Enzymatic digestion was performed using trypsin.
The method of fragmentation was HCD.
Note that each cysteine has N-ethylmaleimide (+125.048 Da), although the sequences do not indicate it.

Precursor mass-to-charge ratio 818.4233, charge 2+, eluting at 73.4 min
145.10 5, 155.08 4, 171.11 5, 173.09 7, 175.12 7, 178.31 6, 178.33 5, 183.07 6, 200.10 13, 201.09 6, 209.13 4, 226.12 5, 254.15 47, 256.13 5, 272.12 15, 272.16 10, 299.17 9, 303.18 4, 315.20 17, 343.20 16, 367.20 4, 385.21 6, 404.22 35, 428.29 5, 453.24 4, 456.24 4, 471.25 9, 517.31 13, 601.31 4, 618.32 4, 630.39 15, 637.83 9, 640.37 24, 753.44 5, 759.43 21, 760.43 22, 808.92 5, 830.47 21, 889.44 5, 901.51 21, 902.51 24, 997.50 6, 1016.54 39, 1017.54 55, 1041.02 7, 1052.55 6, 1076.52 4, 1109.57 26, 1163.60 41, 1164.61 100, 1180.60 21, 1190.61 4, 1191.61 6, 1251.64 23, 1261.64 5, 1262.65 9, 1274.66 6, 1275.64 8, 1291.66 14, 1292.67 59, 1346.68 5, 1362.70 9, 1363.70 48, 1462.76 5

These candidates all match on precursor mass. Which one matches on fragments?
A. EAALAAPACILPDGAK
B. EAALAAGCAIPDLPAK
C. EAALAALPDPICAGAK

Candidate B.

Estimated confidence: 99%
Fragment annotation: y3 315.20 | y4 428.29 | y6 640.37 | y7 753.44 | y9 1052.55 | y10 1109.57 | y11 1180.60 | y12 1251.64 | b2 201.09 | b3 272.12 | b4 385.21 | b5 456.24 | b2-H2O 183.07 | b4-H2O 367.20 | a2 173.09
Another precursor seems to contribute: ATVAQFDAAELITQR (2+), giving y1 175.12 | b3 272.16 | y2 303.18 | b4 343.20 | y3 404.22 | b5 471.25 | y4 517.31 | b6 618.32 | y5 630.39 | y6 759.43 | y7 830.47 | y8 901.51 | y9 1016.54 | y10 1163.60 | y11 1291.66 | y12 1362.70